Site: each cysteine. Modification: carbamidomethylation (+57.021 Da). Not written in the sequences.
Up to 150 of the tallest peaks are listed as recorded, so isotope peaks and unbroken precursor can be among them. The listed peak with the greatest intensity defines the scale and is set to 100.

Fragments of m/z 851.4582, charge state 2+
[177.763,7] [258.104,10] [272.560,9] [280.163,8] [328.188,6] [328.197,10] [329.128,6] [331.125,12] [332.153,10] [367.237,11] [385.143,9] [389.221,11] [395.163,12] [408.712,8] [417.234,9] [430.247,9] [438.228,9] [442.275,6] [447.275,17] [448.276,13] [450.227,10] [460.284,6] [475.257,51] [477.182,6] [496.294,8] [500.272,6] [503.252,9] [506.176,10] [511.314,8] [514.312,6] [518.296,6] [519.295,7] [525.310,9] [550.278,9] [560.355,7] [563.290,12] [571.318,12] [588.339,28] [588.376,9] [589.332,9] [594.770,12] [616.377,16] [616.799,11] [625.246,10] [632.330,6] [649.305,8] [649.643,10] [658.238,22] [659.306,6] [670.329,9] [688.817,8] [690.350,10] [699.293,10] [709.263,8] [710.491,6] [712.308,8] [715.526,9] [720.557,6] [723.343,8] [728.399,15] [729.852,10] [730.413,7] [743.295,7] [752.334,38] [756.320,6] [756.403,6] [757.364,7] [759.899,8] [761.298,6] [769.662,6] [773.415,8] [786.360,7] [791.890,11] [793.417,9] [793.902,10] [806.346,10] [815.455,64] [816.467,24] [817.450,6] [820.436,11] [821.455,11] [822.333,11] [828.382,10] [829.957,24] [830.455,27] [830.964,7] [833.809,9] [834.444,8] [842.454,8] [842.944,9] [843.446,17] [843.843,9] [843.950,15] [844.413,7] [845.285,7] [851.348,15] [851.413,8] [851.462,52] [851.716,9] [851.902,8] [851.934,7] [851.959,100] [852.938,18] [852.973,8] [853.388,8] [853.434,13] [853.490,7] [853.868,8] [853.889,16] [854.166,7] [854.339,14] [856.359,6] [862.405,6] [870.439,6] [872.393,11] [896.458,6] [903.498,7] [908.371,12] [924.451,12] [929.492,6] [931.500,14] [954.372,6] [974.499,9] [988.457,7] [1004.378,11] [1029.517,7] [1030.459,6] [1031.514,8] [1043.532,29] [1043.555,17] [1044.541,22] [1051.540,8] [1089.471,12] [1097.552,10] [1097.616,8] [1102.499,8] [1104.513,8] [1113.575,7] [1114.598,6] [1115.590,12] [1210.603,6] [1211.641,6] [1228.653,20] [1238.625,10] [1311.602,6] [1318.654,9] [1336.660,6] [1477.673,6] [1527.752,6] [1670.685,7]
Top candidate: (carb)-VKGFLANNPSLTEIR (0.25) / VK(carb)GFLANNPSLTEIR (0.10)
Peak labels (first sequence): b3 328.20 | y3 417.23 | b4 475.26 | y4-H2O 500.27 | y4 518.30 | a5 560.36 | b5-NH3 571.32 | b5 588.34 | b7-NH3 756.40 | b7 773.42 | y7 815.46 | prec-H2O 2+ 842.45 | prec-NH3 2+ 842.94 | prec-NH3 2+ 13C 843.45 | prec-NH3 2+ 13C2 843.95 | prec 2+ 851.46 | b8-NH3 870.44 | y8 929.49 | y9 1043.56 | y10-NH3 1097.55 | y10 1114.60

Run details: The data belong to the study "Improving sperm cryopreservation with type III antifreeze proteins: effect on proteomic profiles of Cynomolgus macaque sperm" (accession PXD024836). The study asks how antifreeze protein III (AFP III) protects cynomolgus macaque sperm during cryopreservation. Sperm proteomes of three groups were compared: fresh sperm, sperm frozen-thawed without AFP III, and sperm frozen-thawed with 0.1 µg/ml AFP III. Conditions of this sample: organism: Macaca fascicularis; material: sperm. Protein cleavage by trypsin. Tandem mass spectra were obtained on timsTOF Pro.